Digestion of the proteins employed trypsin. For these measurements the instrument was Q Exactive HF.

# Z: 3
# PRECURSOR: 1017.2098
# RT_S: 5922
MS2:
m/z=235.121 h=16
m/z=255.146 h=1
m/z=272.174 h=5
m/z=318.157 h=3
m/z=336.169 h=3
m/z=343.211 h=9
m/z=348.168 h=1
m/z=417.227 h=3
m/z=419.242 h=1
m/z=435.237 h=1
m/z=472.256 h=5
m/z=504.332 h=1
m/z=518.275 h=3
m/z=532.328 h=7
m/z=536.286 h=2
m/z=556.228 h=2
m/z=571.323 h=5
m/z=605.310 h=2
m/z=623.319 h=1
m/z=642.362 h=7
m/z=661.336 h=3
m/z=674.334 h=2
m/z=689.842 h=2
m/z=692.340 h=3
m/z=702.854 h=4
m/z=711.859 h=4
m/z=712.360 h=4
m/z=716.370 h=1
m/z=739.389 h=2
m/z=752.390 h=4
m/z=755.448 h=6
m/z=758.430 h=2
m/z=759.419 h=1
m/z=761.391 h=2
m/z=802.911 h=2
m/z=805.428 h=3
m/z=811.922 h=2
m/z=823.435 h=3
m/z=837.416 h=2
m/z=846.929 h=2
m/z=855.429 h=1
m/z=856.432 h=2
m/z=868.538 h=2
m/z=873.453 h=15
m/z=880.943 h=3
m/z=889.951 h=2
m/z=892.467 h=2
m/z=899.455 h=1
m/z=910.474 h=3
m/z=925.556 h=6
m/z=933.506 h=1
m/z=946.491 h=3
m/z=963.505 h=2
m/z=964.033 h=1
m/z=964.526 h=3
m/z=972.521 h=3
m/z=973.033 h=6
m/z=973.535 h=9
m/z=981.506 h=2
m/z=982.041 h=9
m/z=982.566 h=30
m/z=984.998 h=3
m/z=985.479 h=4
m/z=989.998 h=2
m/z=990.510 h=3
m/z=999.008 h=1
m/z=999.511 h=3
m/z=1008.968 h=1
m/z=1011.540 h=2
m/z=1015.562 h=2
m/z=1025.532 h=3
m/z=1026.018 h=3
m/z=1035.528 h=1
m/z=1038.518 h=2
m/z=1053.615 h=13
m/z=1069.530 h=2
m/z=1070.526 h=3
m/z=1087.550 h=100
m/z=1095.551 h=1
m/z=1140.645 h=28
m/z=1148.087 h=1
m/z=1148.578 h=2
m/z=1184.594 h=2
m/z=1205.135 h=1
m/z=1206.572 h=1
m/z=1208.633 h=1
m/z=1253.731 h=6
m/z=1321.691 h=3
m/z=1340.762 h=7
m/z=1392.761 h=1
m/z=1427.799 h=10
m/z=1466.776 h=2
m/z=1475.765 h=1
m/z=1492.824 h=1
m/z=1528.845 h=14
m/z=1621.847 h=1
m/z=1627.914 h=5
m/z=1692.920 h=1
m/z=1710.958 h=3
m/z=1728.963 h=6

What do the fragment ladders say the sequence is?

Precursor m/z 1017.2098 at 3+ works out to 3048.608 Da neutral mass.

Beginning at water plus a proton (19.018), read the y ions from the C-terminus:
y2 272.174: +253.156 = perhaps P + R (order unknown)
y3 343.211: +71.037 = A
y4 472.256: +129.045 = E
y5 571.323: +99.067 = V
y6 642.362: +71.039 = A
y7 755.448: +113.086 = L/I
y8 868.538: +113.090 = L/I
y9 925.556: +57.018 = G
y10 982.566: +57.010 = G
y11 1053.615: +71.049 = A
y12 1140.645: +87.030 = S
y13 1253.731: +113.086 = L/I
y14 1340.762: +87.031 = S
y15 1427.799: +87.037 = S
y16 1528.845: +101.046 = T
y17 1627.914: +99.069 = V
y18 1728.963: +101.049 = T
Subtracting the last y ion from MH+: 1320.65 = a gap (residues unknown)

b series read N-terminus first; origin at a proton (1.007):
b ion 419.242: +418.235 = a gap (residues unknown)
b ion 532.328: +113.086 = L/I
b ion 758.430: +226.102 = perhaps E + P (order unknown)
b ion 873.453: +115.023 = D
b ion 972.521: +99.068 = V
b ion 1087.550: +115.029 = D
b ion 1184.594: +97.044 = P

Joining the ladders at b 1184.594 and y 1728.963: 137.07 = H

These steps get as far as <418.235>L<226.102>DVDPHTVTSSLSAGGLLAVEA<253.156>, leaving the gaps open. Read L as L or I.

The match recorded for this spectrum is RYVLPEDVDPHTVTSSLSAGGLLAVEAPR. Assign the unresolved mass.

418.235 Da is RYV, whose residues add up to 418.233.
226.102 Da is PE, whose residues add up to 226.095.
253.156 Da is PR, whose residues add up to 253.154.
The whole peptide comes to 3048.588 Da, against 3048.608 measured.

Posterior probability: 0.99
Peak annotations:
- 235.121: int(PH)
- 255.146: y2-NH3
- 272.174: y2
- 318.157: int(PHT-H2O)
- 336.169: int(PHT)
- 343.211: y3
- 419.242: b3
- 435.237: int(PHTV)
- 472.256: y4
- 504.332: a4
- 532.328: b4
- 536.286: int(PHTVT)
- 556.228: int(PEDVD)
- 571.323: y5
- 623.319: int(PHTVTS)
- 642.362: y6
- 661.336: b11^2+
- 702.854: b12-H2O^2+
- 711.859: b12^2+
- 712.360: b12^2+ M+1
- 752.390: b13-H2O^2+
- 755.448: y7
- 758.430: b6
- 761.391: b13^2+
- 802.911: b14-H2O^2+
- 811.922: b14^2+
- 846.929: b15-NH3^2+
- 855.429: b15^2+
- 856.432: b7-NH3
- 868.538: y8
- 873.453: b7
- 889.951: b16-H2O^2+
- 925.556: y9
- 933.506: y19^2+
- 946.491: b17-H2O^2+
- 972.521: b8
- 973.033: y20-H2O^2+
- 973.535: y20-NH3^2+
- 982.041: y20^2+
- 982.566: y10
- 989.998: b18-H2O^2+
- 999.008: b18^2+
- 999.511: b18^2+ M+1
- 1011.540: precursor-NH3^3+
- 1025.532: b19-H2O^2+
- 1026.018: b19-NH3^2+
- 1053.615: y11
- 1069.530: b9-H2O
- 1070.526: b9-NH3
- 1087.550: b9
- 1140.645: y12
- 1148.087: b22^2+
- 1184.594: b10
- 1253.731: y13
- 1340.762: y14
- 1427.799: y15
- 1528.845: y16
- 1627.914: y17
- 1710.958: y18-H2O
- 1728.963: y18